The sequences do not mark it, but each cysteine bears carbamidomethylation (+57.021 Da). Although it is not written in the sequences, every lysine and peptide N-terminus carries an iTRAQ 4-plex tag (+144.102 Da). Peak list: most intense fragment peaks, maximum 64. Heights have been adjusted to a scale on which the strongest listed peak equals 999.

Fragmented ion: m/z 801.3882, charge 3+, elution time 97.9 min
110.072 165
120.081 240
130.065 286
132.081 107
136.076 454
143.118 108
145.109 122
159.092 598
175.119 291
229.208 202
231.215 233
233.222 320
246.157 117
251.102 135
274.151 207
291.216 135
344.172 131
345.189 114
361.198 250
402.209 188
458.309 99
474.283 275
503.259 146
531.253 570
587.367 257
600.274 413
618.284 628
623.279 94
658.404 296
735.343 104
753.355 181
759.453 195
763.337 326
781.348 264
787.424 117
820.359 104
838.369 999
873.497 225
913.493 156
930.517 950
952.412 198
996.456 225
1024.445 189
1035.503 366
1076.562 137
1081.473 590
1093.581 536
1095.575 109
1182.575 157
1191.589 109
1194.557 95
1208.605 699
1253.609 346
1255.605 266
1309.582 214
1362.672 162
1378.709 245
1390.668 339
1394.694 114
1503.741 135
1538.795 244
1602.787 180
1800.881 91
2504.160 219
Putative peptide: EAGESYGWGLDYGNTALLWR
Certainty: firm, 99%
Alternatives: none
Precursor neutral mass: 2401.143 Da
Assignments: 136.08 -> imm Y, 145.11 -> whole tag, 159.09 -> imm W, 175.12 -> y1, 246.16 -> a1, 251.10 -> int. SY, 274.15 -> b1, 344.17 -> y2-NH3, 345.19 -> b2, 361.20 -> y2, 402.21 -> b3, 474.28 -> y3, 503.26 -> a4, 531.25 -> b4, 587.37 -> y4, 600.27 -> b5-H2O, 618.28 -> b5, 658.40 -> y5, 753.36 -> a6, 759.45 -> y6, 763.34 -> b6-H2O, 781.35 -> b6, 820.36 -> b7-H2O, 838.37 -> b7, 873.50 -> y7, 913.49 -> y8-NH3, 930.52 -> y8, 996.46 -> a8, 1024.45 -> b8, 1076.56 -> y9-NH3, 1081.47 -> b9, 1093.58 -> y9, 1191.59 -> y10-NH3, 1194.56 -> b10, 1208.61 -> y10, 1309.58 -> b11, 1378.71 -> y12

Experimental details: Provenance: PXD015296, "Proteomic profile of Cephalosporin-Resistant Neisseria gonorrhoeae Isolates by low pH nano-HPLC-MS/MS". Species: Neisseria gonorrhoeae. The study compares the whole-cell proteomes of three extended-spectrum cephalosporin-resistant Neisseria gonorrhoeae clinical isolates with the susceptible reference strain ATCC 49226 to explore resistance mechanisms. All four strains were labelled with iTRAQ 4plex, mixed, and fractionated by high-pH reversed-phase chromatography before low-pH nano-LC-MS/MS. Sample details: material: cells; medium: GC agar; time: 20 h growth; extract: whole-cell lysate, tryptic peptides; itraq channels: reference strain ATCC 49226 (114) and three cephalosporin-resistant clinical isolates (115, 116, 117). Protease: trypsin. Measurements were performed with Q Exactive as the instrument.